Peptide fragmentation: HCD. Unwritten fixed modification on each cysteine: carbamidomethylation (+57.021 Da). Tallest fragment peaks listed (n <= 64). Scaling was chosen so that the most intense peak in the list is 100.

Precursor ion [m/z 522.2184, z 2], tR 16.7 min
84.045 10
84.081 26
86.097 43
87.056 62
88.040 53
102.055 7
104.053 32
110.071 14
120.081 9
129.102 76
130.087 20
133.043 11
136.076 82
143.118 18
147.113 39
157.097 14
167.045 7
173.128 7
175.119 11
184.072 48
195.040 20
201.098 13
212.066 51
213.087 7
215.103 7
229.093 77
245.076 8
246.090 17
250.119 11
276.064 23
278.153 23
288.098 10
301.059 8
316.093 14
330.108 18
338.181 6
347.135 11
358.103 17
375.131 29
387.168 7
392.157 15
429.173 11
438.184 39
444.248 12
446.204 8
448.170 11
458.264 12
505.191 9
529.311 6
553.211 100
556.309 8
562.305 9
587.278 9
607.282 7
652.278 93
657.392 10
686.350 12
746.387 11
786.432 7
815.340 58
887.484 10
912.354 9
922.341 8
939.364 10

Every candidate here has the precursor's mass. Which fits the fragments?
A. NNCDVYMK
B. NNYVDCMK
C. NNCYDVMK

Final answer: B, NNYVDCMK. Matches (b and y ions) = 4 for A, 8 for B and 4 for C.

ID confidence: very high
Labelled peaks:
mz,ion
84.081,imm K-NH3
87.056,a1+
88.040,imm D
104.053,imm M
129.102,y1-H2O+
130.087,y1-NH3+
133.043,imm C(cam)
136.076,imm Y
147.113,y1+
201.098,a2+
212.066,b2-NH3+
215.103,int. VD
229.093,b2+
276.064,int. DC
278.153,y2+
375.131,b3-NH3+
392.157,b3+
438.184,y3+
553.211,y4+
652.278,y5+
815.340,y6+
912.354,y7-NH3+